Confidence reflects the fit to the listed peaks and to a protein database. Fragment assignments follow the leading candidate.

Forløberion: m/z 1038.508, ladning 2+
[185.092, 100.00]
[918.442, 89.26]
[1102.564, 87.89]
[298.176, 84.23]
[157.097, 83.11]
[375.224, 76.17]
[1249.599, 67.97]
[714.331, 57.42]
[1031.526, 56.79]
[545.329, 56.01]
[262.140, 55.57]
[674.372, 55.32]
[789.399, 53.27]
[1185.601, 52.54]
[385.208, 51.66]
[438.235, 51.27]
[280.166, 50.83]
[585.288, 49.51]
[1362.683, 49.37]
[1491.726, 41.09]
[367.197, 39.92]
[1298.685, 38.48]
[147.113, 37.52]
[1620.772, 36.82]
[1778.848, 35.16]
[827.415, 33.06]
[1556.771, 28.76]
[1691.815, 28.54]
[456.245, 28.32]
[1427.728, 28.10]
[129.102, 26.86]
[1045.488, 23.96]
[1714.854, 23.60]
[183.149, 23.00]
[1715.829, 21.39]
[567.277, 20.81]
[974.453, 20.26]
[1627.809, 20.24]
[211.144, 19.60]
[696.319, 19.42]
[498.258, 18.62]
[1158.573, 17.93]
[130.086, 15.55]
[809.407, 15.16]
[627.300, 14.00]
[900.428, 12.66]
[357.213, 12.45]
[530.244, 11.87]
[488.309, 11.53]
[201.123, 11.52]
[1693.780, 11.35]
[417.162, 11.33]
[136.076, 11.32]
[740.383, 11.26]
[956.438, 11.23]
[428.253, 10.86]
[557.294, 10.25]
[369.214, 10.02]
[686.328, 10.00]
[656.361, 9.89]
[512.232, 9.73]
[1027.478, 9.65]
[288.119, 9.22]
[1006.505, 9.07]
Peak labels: 147.113 -> y1 +K; 262.140 -> y2 +D; 375.224 -> y3 +L; 488.309 -> y4 +I; 545.329 -> y5 +G; 674.372 -> y6 +E; 789.399 -> y7 +D; 918.442 -> y8 +E; 1031.526 -> y9 +I; 1102.564 -> y10 +A; 1249.599 -> y11 +M[Oxidation]; 1362.683 -> y12 +L; 1491.726 -> y13 +E; 1620.772 -> y14 +E; 1691.815 -> y15 +A; 1778.848 -> y16 +S; 185.092 -> b2 +SP; 298.176 -> b3 +L; 385.208 -> b4 +S; 456.245 -> b5 +A; 585.288 -> b6 +E; 714.331 -> b7 +E; 827.415 -> b8 +L; 974.453 -> b9 +M[Oxidation]; 1045.488 -> b10 +A; 1158.573 -> b11 +I; 129.102 -> y1-H2O; 130.086 -> y1-NH3; 357.213 -> y3-H2O; 656.361 -> y6-H2O; 900.428 -> y8-H2O; 1185.601 -> y11-CH4SO; 1298.685 -> y12-CH4SO; 1427.728 -> y13-CH4SO; 1556.771 -> y14-CH4SO; 1627.809 -> y15-CH4SO; 280.166 -> b3-H2O; 367.197 -> b4-H2O; 438.235 -> b5-H2O; 567.277 -> b6-H2O; 696.319 -> b7-H2O; 809.407 -> b8-H2O; 956.438 -> b9-H2O; 1027.478 -> b10-H2O; 157.097 -> a2; 428.253 -> a5; 557.294 -> a6; 1006.505 -> prec-CH4SO++; 183.149 -> PL-CO internal; 201.123 -> LS internal; 211.144 -> PL internal; 288.119 -> SAE internal; 369.214 -> PLSA internal; 417.162 -> SAEE internal; 498.258 -> PLSAE internal; 627.300 -> PLSAEE internal
What it could be: {"SPLSAEELM[Oxidation]AIEDEGILDK": "99%"}
Elemental formula: C88H146N20O35S | Monoisotopic mass: 2074.9980 Da | Backbone bonds with an ion: 17 of 18 | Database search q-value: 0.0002 | Order not fixed by the main ion series: S1-P2

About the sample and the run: Sample conditions: strain: H9c2. Protein digestion was performed with trypsin. Ions fragmented via HCD.